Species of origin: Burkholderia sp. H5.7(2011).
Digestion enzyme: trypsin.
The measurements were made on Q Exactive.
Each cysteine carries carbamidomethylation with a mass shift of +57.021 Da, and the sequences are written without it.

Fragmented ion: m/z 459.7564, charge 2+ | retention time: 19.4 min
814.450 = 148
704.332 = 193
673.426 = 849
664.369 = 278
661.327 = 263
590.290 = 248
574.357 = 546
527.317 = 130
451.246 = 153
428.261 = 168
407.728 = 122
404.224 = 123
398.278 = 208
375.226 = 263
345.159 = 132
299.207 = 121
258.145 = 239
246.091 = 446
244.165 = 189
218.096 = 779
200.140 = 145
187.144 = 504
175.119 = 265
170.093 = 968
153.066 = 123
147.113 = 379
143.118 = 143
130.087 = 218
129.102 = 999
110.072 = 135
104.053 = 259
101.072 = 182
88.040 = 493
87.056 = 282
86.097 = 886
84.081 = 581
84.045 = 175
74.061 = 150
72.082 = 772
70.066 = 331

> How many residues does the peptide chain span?
8 amino acid residues.

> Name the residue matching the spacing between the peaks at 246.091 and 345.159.
The gap equals 99.068 and corresponds to valine (V), which has a residue mass of 99.068.

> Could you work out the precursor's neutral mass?
Applying (m/z − 1.00728) × 2 yields 917.498 Da.

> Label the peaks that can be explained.
72.082: V immonium | 84.045: E-H2O immonium | 84.081: K-NH3 immonium | 87.056: a1 | 104.053: M immonium | 129.102: y1-H2O | 130.087: y1-NH3 | 147.113: y1 | 218.096: a2 | 246.091: b2 | 258.145: y2-H2O | 299.207: VAK internal | 345.159: b3 | 375.226: y3 | 398.278: VAKV internal | 451.246: precursor-NH3^2+ | 574.357: y5 | 673.426: y6

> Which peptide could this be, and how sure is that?
NMVAKVEK
Confidence in the match: 0.99

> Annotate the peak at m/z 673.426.
Ion: y6. m/z: 673.426. Corresponds to the last 6 residues (VAKVEK), charge 1+.

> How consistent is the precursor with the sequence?
m/z calculated: 459.7575. Resulting error: -2.4 ppm.

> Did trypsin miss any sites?
n = 1; after K5.

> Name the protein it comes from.
Ribosome-recycling factor (frr, A0AAW3N901, Burkholderia ubonensis), residues 74 to 81; the same sequence is also encoded elsewhere (other genes: 1).